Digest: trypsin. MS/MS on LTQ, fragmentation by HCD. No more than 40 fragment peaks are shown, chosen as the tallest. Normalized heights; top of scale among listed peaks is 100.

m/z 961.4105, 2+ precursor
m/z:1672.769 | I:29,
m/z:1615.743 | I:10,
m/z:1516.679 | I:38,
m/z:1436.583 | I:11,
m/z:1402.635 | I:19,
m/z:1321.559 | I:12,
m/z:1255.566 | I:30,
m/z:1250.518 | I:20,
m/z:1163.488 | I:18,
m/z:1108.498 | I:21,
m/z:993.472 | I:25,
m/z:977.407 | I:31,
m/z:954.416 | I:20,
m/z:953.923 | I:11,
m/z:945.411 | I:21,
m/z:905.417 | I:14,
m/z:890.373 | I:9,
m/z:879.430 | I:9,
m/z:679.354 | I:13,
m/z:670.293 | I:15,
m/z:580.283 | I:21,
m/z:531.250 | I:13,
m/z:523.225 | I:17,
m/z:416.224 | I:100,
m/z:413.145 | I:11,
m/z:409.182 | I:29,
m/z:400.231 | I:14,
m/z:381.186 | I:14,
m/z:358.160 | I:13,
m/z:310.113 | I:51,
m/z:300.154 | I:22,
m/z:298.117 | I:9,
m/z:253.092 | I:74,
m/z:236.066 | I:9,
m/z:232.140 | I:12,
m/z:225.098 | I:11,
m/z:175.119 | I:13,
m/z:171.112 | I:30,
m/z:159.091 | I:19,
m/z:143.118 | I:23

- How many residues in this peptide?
  17 amino acid residues.

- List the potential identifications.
  AVEWDASWSNNMDPSGR
Match confidence: 99%

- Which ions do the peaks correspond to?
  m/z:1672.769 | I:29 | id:unassigned,
m/z:1615.743 | I:10 | id:unassigned,
m/z:1516.679 | I:38 | id:unassigned,
m/z:1436.583 | I:11 | id:y13,
m/z:1402.635 | I:19 | id:unassigned,
m/z:1321.559 | I:12 | id:y12,
m/z:1255.566 | I:30 | id:unassigned,
m/z:1250.518 | I:20 | id:y11,
m/z:1163.488 | I:18 | id:y10,
m/z:1108.498 | I:21 | id:unassigned,
m/z:993.472 | I:25 | id:unassigned,
m/z:977.407 | I:31 | id:y9,
m/z:954.416 | I:20 | id:unassigned,
m/z:953.923 | I:11 | id:unassigned,
m/z:945.411 | I:21 | id:b8,
m/z:905.417 | I:14 | id:unassigned,
m/z:890.373 | I:9 | id:y8,
m/z:879.430 | I:9 | id:unassigned,
m/z:679.354 | I:13 | id:unassigned,
m/z:670.293 | I:15 | id:unassigned,
m/z:580.283 | I:21 | id:unassigned,
m/z:531.250 | I:13 | id:y5,
m/z:523.225 | I:17 | id:unassigned,
m/z:416.224 | I:100 | id:y4,
m/z:413.145 | I:11 | id:unassigned,
m/z:409.182 | I:29 | id:unassigned,
m/z:400.231 | I:14 | id:unassigned,
m/z:381.186 | I:14 | id:unassigned,
m/z:358.160 | I:13 | id:unassigned,
m/z:310.113 | I:51 | id:unassigned,
m/z:300.154 | I:22 | id:b3,
m/z:298.117 | I:9 | id:unassigned,
m/z:253.092 | I:74 | id:unassigned,
m/z:236.066 | I:9 | id:unassigned,
m/z:232.140 | I:12 | id:y2,
m/z:225.098 | I:11 | id:unassigned,
m/z:175.119 | I:13 | id:y1,
m/z:171.112 | I:30 | id:b2,
m/z:159.091 | I:19 | id:imm(W),
m/z:143.118 | I:23 | id:a2

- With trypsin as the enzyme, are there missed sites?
  Count: 0.

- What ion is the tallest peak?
  For m/z 416.224, the assignment is y4: the last 4 residues (PSGR), charge 1+.